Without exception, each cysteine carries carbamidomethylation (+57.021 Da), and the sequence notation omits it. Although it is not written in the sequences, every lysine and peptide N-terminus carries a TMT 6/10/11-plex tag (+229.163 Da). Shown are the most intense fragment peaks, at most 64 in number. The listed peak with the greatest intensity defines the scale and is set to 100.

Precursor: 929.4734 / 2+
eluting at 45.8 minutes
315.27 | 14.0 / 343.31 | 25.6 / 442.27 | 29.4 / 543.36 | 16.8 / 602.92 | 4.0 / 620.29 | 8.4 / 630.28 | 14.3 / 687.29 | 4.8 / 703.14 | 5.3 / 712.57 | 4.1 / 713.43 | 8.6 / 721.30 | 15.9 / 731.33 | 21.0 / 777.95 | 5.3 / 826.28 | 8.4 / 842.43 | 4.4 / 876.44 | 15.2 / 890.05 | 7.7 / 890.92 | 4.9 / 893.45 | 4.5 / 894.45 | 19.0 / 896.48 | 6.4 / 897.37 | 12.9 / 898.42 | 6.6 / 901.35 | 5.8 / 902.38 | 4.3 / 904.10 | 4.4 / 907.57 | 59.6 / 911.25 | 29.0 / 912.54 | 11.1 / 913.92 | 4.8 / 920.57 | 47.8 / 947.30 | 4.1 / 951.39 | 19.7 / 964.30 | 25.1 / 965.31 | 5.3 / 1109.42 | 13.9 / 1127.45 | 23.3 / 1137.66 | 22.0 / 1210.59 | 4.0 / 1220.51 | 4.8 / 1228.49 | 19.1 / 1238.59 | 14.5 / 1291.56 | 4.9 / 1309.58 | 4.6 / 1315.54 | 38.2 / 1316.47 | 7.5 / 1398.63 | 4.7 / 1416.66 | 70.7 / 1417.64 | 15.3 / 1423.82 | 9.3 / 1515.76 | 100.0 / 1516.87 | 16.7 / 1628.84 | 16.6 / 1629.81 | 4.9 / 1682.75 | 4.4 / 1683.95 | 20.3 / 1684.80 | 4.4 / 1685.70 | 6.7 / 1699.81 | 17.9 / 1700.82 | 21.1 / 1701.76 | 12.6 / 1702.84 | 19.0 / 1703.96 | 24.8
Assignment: IVTSTYGWTANMER, 0.99
Elemental formula: C79[13C]4H129N20[15N]O25S | Error: +1.5 ppm | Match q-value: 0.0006 | Observed mass: 1856.932 Da | Order not shown by the fragments: M12-E13
Labelled peaks:
- y5, 620.29
- y6, 721.30
- y7, 907.57
- y8, 964.30
- y9, 1127.45
- y10, 1228.49
- y11, 1315.54
- y12, 1416.66
- y13, 1515.76
- b1, 343.31
- b2, 442.27
- b3, 543.36
- b4, 630.28
- b5, 731.33
- b6, 894.45
- b7, 951.39
- b8, 1137.66
- b9, 1238.59
- b10, 1309.58
- b11, 1423.82
- b13, 1683.95
- y8-NH3, 947.30
- y9-H2O, 1109.42
- y12-H2O, 1398.63
- b5-H2O, 713.43
- b6-H2O, 876.44
- b9-H2O, 1220.51
- b10-H2O, 1291.56
- a1, 315.27
- prec-H2O++, 920.57
- y8 13C, 965.31
- y11 13C, 1316.47
- y12 13C, 1417.64
- y13 13C, 1516.87
- b13 13C, 1684.80

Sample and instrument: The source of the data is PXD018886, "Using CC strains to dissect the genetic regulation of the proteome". The sample comes from Mus musculus. Conditions of this sample: material: liver; strain: Collaborative Cross inbred strains (mixed); mixed: 10 Collaborative Cross mice of both sexes plus pooled reference channel. The protein sample was treated with trypsin for digestion. Instrument: Orbitrap Fusion Lumos (fragmentation by CID). Fragment masses are of low resolution, good to about 0.5 m/z.